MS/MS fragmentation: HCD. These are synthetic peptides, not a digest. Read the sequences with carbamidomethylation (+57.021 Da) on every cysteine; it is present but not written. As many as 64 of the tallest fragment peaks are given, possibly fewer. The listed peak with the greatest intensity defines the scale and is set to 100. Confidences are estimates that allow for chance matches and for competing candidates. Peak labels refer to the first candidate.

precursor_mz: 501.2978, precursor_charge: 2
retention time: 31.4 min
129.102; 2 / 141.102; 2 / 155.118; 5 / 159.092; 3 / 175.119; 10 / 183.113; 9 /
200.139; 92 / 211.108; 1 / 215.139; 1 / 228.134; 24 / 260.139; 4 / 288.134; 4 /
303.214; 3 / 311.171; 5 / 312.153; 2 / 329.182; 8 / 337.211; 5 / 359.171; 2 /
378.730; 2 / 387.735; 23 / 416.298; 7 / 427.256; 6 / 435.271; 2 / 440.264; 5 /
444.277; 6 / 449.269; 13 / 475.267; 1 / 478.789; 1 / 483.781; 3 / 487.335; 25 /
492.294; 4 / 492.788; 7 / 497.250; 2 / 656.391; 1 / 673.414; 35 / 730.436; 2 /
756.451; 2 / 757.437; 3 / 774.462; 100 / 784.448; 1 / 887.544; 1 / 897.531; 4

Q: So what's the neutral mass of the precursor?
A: 1000.581 Da, found by subtracting 1.00728 from the m/z and multiplying the difference by 2.

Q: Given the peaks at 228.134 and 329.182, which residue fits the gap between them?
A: The spacing of 101.048 matches threonine (T), whose residue mass is 101.048.

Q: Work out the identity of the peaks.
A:
- 175.12: y1
- 303.21: y2
- 416.30: y3
- 487.34: y4
- 673.41: y5
- 337.21: y5 2+
- 774.46: y6
- 387.74: y6 2+
- 887.54: y7
- 444.28: y7 2+
- 228.13: b2
- 329.18: b3
- 656.39: y5-NH3
- 756.45: y6-H2O
- 757.44: y6-NH3
- 378.73: y6-H2O 2+
- 435.27: y7-H2O 2+
- 211.11: b2-NH3
- 311.17: b3-H2O
- 312.15: b3-NH3
- 497.25: b4-H2O
- 200.14: a2
- 492.29: p-H2O 2+
- 492.79: p-NH3 2+
- 215.14: internal-IT
- 260.14: internal-TW-CO
- 288.13: internal-TW
- 359.17: internal-TWA
- 159.09: imm. W

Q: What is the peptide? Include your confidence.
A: NITWALKR (99%)

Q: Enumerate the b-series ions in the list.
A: b2 and b3.

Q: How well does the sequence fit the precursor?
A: Calculated m/z: 501.2982; error: -0.8 ppm.